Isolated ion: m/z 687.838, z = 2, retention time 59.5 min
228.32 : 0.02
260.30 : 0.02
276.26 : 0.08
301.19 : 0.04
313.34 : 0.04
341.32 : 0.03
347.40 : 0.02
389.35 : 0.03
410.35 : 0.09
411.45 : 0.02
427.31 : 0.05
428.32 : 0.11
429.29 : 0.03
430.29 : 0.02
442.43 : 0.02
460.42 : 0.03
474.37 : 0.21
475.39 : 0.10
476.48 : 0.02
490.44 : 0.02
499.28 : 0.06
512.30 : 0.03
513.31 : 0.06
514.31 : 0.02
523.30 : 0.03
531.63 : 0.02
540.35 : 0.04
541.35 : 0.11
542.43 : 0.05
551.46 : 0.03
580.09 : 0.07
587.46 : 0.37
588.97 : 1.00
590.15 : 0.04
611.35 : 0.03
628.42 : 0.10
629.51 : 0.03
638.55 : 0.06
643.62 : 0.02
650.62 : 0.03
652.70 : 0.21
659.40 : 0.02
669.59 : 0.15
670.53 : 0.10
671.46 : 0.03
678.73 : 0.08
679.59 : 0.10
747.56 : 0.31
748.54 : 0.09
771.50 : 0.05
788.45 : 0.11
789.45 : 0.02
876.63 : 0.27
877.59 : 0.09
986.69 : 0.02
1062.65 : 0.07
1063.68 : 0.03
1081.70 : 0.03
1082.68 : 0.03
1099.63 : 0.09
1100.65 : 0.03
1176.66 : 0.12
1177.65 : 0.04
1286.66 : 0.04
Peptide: VVNE[+57.0215]EC[+57.0215]PTITR (fairly confident, 90%)
Modifications: carbamidomethylation on E4 and carbamidomethylation on C6
Elemental formula: C56H95N17O21S
Calculated mass: 1373.6609 Da
Explained intensity: 62%
Source protein: Adipocyte enhancer-binding protein 1 (AEBP1, Q8IUX7)
Protein's organism: Homo sapiens
Peak labels: 276.26 y2, 313.34 b3, 389.35 y3, 490.44 y4, 499.28 b4, 587.46 y5, 588.97 y9^2+, 611.35 b5-17, 628.42 b5, 629.51 b5 isotope, 638.55 y10^2+, 678.73 parent-18^2+, 747.56 y6, 748.54 y6 isotope, 771.50 b6-17, 788.45 b6, 789.45 b6 isotope, 876.63 y7, 877.59 y7 isotope, 986.69 b8, 1062.65 y8, 1063.68 y8 isotope, 1081.70 b9-18, 1082.68 b9-17, 1099.63 b9, 1100.65 b9 isotope, 1176.66 y9, 1177.65 y9 isotope

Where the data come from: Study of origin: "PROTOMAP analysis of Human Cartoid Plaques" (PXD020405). Taxon: Homo sapiens. The peptides come from proteins digested with trypsin. Fragmentation = CID. Fragment tolerance: 0.5 m/z.